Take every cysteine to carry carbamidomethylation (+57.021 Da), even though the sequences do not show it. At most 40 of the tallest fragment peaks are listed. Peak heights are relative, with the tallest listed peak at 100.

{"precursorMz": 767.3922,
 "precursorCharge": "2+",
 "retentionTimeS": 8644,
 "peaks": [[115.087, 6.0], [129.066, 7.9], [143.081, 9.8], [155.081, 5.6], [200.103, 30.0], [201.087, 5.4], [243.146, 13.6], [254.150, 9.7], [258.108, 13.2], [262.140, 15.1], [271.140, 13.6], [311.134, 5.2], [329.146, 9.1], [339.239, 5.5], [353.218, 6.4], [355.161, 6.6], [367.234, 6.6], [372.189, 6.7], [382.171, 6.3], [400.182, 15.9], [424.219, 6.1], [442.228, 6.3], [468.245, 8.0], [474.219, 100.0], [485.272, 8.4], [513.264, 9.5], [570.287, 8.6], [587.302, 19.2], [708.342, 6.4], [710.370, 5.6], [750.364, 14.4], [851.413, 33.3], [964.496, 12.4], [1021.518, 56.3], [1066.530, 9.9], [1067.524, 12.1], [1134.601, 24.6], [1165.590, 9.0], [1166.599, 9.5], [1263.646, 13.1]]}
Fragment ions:
a2: 115.087
int(AG): 129.066
b2: 143.081
b3: 200.103
int(AE): 201.087
a4: 243.146
int(GAE): 258.108
y2: 262.140
b4: 271.140
int(AGAE): 329.146
a5: 372.189
b5-H2O: 382.171
b5: 400.182
y4: 474.219
a6: 485.272
b6: 513.264
b7: 570.287
y5: 587.302
y6: 750.364
y7: 851.413
y8: 964.496
y9: 1021.518
y10: 1134.601
y11: 1263.646
Best hit: AAGAELGITYLPDDK
Reliability: confident
Lower-ranked matches: -
Mods: none
Monoisotopic mass: 1532.7722 Da
Bonds covered: 11 of 14
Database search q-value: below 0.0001
Measured neutral mass: 1532.770 Da
Order not fixed by the main ion series: P12-D13, D14-K15

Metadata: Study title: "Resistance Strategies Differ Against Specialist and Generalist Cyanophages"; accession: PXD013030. The peptides come from proteins digested with trypsin. The peptide ions were fragmented by HCD; the mass spectrometer was Q Exactive.